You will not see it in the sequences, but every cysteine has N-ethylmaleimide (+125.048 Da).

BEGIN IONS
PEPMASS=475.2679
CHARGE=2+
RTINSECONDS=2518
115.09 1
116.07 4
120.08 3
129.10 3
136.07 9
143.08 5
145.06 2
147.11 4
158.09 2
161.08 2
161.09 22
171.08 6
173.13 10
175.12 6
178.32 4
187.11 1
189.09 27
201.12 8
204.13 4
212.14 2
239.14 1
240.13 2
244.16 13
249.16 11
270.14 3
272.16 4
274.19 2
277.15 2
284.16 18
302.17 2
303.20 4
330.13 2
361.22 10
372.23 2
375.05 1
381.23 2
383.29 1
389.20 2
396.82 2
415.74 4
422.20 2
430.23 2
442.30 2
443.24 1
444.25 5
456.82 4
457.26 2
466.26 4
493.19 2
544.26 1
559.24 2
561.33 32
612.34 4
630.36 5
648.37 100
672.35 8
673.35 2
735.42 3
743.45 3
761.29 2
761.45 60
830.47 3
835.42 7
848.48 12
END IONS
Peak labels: y1 at 175.12; y2 at 274.19; y3 at 361.22; y5 at 561.33; y6 at 648.37; y7 at 761.45; y7++ at 381.23; y8 at 848.48; b2 at 189.09; b3 at 302.17; b4 at 389.20; y1-NH3 at 158.09; y5-H2O++ at 272.16; y6-H2O at 630.36; y7-H2O at 743.45; y7-H2O++ at 372.23; y8-H2O at 830.47; y8-H2O++ at 415.74; b2-H2O at 171.08; b3-H2O at 284.16; a2 at 161.09; precursor-H2O++ at 466.26; int SL-CO at 173.13; int SV at 187.11; int SL at 201.12
Sequence: TSLSSLSVR
Confidence in the match: 99%
Mods: none
Elemental formula: C39H72N12O15
Theoretical neutral mass: 948.5240 Da
Intensity explained: 72%
Bonds covered: 7 of 8
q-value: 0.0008
Observed mass: 948.521 Da
Residues whose order the peaks leave open: S5-L6

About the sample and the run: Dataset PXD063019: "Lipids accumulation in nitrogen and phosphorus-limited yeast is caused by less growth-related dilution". Organisms in this study: Yarrowia lipolytica and Rhodotorula toruloides. Sample details: strain: IFO0880; material: cells; method: label-free data-dependent acquisition, Orbitrap Fusion Lumos. For digestion, trypsin was used. Peptides were fragmented with HCD.